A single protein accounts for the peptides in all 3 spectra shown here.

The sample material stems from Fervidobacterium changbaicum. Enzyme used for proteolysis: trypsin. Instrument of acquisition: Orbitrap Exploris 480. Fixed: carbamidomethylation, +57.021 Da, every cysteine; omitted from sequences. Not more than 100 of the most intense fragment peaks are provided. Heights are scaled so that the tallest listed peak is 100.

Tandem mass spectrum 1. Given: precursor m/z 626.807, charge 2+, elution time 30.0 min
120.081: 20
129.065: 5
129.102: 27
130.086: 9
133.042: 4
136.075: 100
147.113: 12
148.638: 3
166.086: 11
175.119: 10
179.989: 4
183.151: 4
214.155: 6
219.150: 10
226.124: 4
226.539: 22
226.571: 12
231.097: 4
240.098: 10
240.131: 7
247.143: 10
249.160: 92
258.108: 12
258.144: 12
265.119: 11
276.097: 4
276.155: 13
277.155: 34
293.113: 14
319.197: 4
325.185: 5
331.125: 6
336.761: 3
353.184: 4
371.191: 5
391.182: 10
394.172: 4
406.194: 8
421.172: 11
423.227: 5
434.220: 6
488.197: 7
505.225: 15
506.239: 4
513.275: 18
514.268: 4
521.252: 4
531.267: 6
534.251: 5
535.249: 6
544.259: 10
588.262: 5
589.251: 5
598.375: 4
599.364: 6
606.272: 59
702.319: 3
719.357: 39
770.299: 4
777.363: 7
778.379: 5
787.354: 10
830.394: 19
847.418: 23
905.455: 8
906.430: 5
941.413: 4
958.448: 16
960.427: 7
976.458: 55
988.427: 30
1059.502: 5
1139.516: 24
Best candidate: IYEQITNDEK (99%)
Identified fragments: y1-H2O = 129.10; y1-NH3 = 130.09; imm. Y = 136.08; y1 = 147.11; internal EQ-H2O = 240.10; a2 = 249.16; internal EQ = 258.11; y2-H2O = 258.14; internal YE-CO = 265.12; y2 = 276.16; b2 = 277.16; internal YE = 293.11; internal TND = 331.13; internal EQI-H2O = 353.18; internal EQI = 371.19; y3 = 391.18; b3 = 406.19; internal YEQ = 421.17; y4-NH3 = 488.20; y4 = 505.23; b4 = 534.25; y5-H2O = 588.26; y5-NH3 = 589.25; y5 = 606.27; y6 = 719.36; y7-NH3 = 830.39; y7 = 847.42; y8-H2O = 958.45; b8-NH3 = 960.43; y8 = 976.46; y9 = 1139.52

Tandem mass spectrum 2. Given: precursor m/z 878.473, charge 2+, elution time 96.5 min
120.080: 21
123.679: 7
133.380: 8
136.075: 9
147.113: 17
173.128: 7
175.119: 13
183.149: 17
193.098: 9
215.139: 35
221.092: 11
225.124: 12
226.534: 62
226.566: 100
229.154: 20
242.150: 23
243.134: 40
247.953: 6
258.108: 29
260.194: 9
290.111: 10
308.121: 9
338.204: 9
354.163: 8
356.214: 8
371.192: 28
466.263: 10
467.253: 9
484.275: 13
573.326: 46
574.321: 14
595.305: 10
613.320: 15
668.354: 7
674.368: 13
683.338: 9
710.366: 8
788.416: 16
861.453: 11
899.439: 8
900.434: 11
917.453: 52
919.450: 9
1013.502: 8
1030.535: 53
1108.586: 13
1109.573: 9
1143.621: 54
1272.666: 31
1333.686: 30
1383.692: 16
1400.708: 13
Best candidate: ELLQELIENTPDTLK (99%)
Identified fragments: y1 = 147.11; a2 = 215.14; b2-H2O = 225.12; internal LQ = 242.15; b2 = 243.13; internal QE = 258.11; y2 = 260.19; b3-H2O = 338.20; b3 = 356.21; internal LQE = 371.19; b4-H2O = 466.26; b4-NH3 = 467.25; b4 = 484.28; y5 = 573.33; b5-H2O = 595.31; b5 = 613.32; y6 = 674.37; y7 = 788.42; y8-H2O = 899.44; y8-NH3 = 900.43; y8 = 917.45; y9-NH3 = 1013.50; y9 = 1030.54; y10 = 1143.62; y11 = 1272.67; y12-NH3 = 1383.69; y12 = 1400.71

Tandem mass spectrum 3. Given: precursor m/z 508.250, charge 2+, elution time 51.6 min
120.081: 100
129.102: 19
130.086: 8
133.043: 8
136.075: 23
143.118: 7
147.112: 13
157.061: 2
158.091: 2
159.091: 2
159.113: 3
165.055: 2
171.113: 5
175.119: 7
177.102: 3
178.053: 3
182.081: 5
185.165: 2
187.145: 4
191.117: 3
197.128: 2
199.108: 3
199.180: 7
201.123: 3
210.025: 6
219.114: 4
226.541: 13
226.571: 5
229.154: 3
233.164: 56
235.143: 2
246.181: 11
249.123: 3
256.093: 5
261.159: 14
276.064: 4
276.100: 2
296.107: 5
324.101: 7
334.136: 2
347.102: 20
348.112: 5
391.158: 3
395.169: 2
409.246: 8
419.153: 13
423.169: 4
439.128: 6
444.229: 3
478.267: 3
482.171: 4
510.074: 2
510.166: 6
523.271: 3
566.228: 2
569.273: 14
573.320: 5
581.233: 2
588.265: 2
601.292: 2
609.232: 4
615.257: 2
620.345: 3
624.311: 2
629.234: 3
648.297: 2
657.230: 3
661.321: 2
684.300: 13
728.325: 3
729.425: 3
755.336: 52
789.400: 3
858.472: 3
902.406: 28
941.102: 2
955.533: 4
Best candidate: LFADCYVK (99%)
Identified fragments: imm. F = 120.08; y1-H2O = 129.10; y1-NH3 = 130.09; imm. C(cam) = 133.04; imm. Y = 136.08; y1 = 147.11; internal FA-CO = 191.12; internal FA = 219.11; y2-NH3 = 229.15; a2 = 233.16; y2 = 246.18; b2 = 261.16; internal DC = 276.06; internal CY-CO = 296.11; internal CY = 324.10; internal FAD = 334.14; internal ADC = 347.10; y3 = 409.25; internal CYV = 423.17; internal DCY = 439.13; internal ADCY = 510.17; y4 = 569.27; y5 = 684.30; y6 = 755.34; y7 = 902.41

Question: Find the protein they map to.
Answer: Polyprenyl synthetase family protein (CBS1_09195, A0ABX5QTJ6).

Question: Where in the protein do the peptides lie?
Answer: ELLQELIENTPDTLK (24-38), IYEQITNDEK (115-124), LFADCYVK (163-170).

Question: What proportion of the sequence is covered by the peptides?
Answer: Sequence coverage: 33/357 residues, 9%.